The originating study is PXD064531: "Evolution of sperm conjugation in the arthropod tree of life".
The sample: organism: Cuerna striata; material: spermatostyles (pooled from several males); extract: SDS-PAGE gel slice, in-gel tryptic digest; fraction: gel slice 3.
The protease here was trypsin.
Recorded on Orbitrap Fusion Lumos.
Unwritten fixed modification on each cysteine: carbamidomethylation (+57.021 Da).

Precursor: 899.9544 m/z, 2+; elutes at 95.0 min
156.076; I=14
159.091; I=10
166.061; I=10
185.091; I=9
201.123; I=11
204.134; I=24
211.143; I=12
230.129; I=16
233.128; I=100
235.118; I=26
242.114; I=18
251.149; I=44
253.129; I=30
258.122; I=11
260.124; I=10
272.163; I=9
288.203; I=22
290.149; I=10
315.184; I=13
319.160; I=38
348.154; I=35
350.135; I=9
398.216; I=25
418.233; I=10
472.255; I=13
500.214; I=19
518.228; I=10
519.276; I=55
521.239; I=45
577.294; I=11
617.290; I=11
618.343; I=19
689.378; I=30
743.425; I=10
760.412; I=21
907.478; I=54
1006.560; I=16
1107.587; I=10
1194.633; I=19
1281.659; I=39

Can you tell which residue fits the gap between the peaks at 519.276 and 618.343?
Delta = 99.067; match: valine (V) (residue mass 99.068).

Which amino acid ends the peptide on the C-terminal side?
Lysine, written K.

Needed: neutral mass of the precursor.
1797.894 Da; that is (m/z − 1.00728) times 2.

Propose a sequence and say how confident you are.
- WAPYSSTVFAAVTVDGK, high

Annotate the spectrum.
159.09 (immonium W), 201.12 (internal TV), 204.13 (y2), 230.13 (a2), 258.12 (b2), 290.15 (internal FAA), 319.16 (y3), 348.15 (internal PYS), 418.23 (y4), 519.28 (y5), 618.34 (y6), 689.38 (y7), 760.41 (y8), 907.48 (y9), 1006.56 (y10), 1107.59 (y11), 1194.63 (y12), 1281.66 (y13)

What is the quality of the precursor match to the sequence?
The computed m/z is 899.9542; the error is therefore +0.3 ppm.

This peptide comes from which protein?
Uncharacterized protein (g.24733, A0A1B6GIP3, Cuerna arida), residues 603 to 619.